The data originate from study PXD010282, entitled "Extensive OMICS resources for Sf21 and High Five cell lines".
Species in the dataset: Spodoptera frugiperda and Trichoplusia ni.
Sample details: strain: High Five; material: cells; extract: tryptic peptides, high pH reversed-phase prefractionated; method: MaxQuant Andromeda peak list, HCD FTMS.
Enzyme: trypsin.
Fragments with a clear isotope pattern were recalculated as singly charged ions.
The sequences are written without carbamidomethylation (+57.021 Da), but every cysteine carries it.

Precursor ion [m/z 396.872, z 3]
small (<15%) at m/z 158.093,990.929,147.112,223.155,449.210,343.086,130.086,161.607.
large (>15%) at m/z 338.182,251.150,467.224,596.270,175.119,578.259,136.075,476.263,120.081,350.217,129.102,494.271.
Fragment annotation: y1+ at 175.119; y2+ at 338.182; y3+ at 467.224; y4+ at 596.270; b2+ at 251.150; b3+ at 350.217; b5+ at 494.271; y1-NH3+ at 158.093; y3-H2O+ at 449.210; y4-H2O+ at 578.259; b5-H2O+ at 476.263; a2+ at 223.155; Y immonium at 136.075
Assignment: LHVGSVEEYR, 99%
Mods: none
Elemental formula: C52H81N15O17
Calculated monoisotopic mass: 1187.5935 Da
Intensity explained: 86%
Bond coverage: 7 of 9
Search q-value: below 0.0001